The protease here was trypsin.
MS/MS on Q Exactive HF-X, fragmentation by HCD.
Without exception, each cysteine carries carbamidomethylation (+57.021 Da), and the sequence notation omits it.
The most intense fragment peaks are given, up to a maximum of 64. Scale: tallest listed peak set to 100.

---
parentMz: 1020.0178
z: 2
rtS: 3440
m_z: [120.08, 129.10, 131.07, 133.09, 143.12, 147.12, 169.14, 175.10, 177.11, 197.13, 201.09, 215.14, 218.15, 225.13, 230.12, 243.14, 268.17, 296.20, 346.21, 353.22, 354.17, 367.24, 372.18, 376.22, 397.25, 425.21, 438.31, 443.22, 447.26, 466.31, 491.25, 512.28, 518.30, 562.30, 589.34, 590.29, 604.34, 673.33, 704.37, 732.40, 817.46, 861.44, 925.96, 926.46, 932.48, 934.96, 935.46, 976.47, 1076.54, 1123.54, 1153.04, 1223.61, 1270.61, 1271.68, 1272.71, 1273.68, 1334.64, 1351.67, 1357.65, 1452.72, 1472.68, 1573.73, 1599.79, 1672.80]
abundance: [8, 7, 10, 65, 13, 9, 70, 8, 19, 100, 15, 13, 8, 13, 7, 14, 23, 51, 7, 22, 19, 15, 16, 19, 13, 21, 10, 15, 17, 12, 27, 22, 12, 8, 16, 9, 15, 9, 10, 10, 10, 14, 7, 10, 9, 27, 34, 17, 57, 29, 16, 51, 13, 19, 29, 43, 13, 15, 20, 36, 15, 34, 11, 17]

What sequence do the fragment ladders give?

Precursor at m/z 1020.0178 and 2+, hence neutral mass 2038.021 Da.

The y ladder begins at 19.018 (water plus a proton) and is read from the C-terminus:
y1 147.12: +128.10 = K
y3 376.22: +229.10 = tentatively Q + T, order unknown
y4 491.25: +115.03 = D
y5 604.34: +113.09 = L/I
y6 732.40: +128.06 = Q
y7 861.44: +129.04 = E
y8 976.47: +115.03 = D
y9 1123.54: +147.07 = F
y10 1270.61: +147.07 = F
y11 1357.65: +87.04 = S
y12 1472.68: +115.03 = D
y13 1573.73: +101.05 = T
y14 1672.80: +99.07 = V
Remainder from the last y ion to MH+: 366.23 = residues left unassigned

b ladder, read from the N-terminal end, beginning with a proton (1.007):
b(n) 268.17: +267.16 = residues left unassigned
b(n) 367.24: +99.07 = V
b(n) 466.31: +99.07 = V

Reading, N- to C-terminus: <267.16>VVTDSFFDEQLD<229.10>K (unresolved stretches are given as masses). Each L may be isoleucine.

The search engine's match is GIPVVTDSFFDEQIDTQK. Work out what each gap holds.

267.16 = GIP (calculated 267.158)
229.10 = TQ (calculated 229.106)
Calculated mass 2037.990 Da; observed 2038.021 Da.

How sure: very high
Annotation: 296.20 (internal PVV) | 935.46 (y16(2+) iso1) | 1573.73 (y13) | 1123.54 (y9) | 491.25 (y4) | 934.96 (y16(2+)) | 268.17 (b3) | 512.28 (internal PVVTD) | 1357.65 (y11) | 376.22 (y3) | 1672.80 (y14) | 976.47 (y8) | 604.34 (y5) | 1472.68 (y12) | 367.24 (b4) | 861.44 (y7) | 1270.61 (y10) | 143.12 (a2) | 397.25 (internal PVVT) | 466.31 (b5) | 438.31 (a5) | 732.40 (y6) | 926.46 (y16-NH3(2+)) | 147.12 (y1) | 120.08 (immonium F) | 129.10 (y1-H2O) | 925.96 (y16-H2O(2+))